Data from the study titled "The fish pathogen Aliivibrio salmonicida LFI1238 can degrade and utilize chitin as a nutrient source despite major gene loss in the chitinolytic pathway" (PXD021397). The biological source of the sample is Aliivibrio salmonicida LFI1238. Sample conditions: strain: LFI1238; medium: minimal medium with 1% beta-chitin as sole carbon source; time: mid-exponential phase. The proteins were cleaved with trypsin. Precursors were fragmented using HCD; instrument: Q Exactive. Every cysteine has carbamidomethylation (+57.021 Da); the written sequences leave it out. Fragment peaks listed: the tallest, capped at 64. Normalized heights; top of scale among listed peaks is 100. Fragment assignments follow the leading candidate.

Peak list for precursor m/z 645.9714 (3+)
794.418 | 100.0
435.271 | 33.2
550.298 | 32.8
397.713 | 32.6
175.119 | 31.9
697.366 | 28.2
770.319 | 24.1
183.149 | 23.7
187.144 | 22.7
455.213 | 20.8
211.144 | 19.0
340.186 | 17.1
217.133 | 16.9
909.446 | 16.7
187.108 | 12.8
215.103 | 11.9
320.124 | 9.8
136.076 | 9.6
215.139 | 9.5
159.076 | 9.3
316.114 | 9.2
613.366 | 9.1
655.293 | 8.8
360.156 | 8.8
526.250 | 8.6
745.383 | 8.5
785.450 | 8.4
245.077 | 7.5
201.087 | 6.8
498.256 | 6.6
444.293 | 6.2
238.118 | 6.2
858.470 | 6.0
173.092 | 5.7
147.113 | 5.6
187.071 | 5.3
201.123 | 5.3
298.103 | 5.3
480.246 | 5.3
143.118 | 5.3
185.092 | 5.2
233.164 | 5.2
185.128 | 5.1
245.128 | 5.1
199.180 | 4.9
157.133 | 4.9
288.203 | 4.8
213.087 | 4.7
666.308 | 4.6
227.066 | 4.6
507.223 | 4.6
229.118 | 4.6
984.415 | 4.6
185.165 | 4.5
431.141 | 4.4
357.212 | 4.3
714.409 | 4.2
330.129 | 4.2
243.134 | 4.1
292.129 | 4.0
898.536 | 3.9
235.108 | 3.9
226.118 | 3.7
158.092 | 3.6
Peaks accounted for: y1 = 175.119, y2 = 288.203, y3 = 435.271, y4 = 550.298, y5 = 697.366, y6 = 794.418, y6^2 = 397.713, y7 = 909.446, b2 = 159.076, b5 = 498.256, y1-17 = 158.092, b3-18 = 238.118, b5-18 = 480.246, b7-18 = 666.308, int. AE-28 = 173.092, int. PL-28 = 183.149, int. DP-28 = 185.092, int. DA = 187.071, int. DV-28 = 187.108, int. AE = 201.087, int. PL = 211.144, int. DP = 213.087, int. DV = 215.103, int. LE-28 = 215.139, int. PF-28 = 217.133, int. ED-18 = 227.066, int. LE = 243.134, int. ED = 245.077, int. PF = 245.128, int. EDA-18 = 298.103, int. EDA = 316.114, int. DVD = 330.129, int. PLE = 340.186, int. DPF = 360.156, int. DAED = 431.141, int. PLED = 455.213, int. PFDF = 507.223, int. PLEDA = 526.250, int. PLEDAE = 655.293
What it could be:
1. GTPLEDAEDVDPFDFIR	0.99
Monoisotopic mass: 1934.8898 Da | Mass error: +1.3 ppm | Matched intensity: 76% | Source protein: Biotin synthase (bioB, B6ESC7) | Taxon: Aliivibrio salmonicida | Precursor neutral mass: 1934.892 Da